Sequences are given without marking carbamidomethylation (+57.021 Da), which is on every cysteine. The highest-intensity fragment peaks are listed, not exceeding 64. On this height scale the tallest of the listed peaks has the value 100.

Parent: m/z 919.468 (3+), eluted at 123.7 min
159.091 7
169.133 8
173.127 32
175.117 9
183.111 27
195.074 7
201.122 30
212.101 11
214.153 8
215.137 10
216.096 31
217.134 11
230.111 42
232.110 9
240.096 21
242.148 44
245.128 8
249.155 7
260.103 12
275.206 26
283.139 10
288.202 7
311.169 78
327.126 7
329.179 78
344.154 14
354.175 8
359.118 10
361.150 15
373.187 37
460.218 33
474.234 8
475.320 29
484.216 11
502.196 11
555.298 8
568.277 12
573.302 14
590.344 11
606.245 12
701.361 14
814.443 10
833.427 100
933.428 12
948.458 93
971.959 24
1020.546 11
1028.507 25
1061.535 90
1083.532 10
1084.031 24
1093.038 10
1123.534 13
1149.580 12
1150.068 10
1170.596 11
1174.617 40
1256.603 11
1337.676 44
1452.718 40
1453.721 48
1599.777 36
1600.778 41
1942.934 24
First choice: VTQMLQISQQFDYIIDGGEDSLKK, probability 99%
Modified residues: none; Cleavages seen: 16 of 23; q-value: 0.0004
Peak labels: a2+ at 173.127, b2-H2O+ at 183.111, b2+ at 201.122, internal TQ-H2O at 212.101, internal LQ-CO at 214.153, internal SQ at 216.096, internal ML-CO at 217.134, internal TQ at 230.111, internal QM-CO at 232.110, internal LQ at 242.148, internal ML at 245.128, internal QM at 260.103, y2+ at 275.206, b3-H2O+ at 311.169, b3+ at 329.179, internal SQQ at 344.154, internal DGGE at 359.118, internal TQM at 361.150, internal QML at 373.187, b4+ at 460.218, internal TQML at 474.234, y4+ at 475.320, b5-H2O+ at 555.298, b5+ at 573.302, y5+ at 590.344, b6+ at 701.361, b7+ at 814.443, y8+ at 833.427, y9+ at 948.458, y17++ at 971.959, y18++ at 1028.507, y10+ at 1061.535, y19-H2O++ at 1083.532, y19-NH3++ at 1084.031, y11+ at 1174.617, y12+ at 1337.676, y13+ at 1452.718, y13+ iso1 at 1453.721, y14+ at 1599.777, y14+ iso1 at 1600.778, y17+ at 1942.934

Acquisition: Peptides were generated by digestion with trypsin. Instrument: Q Exactive.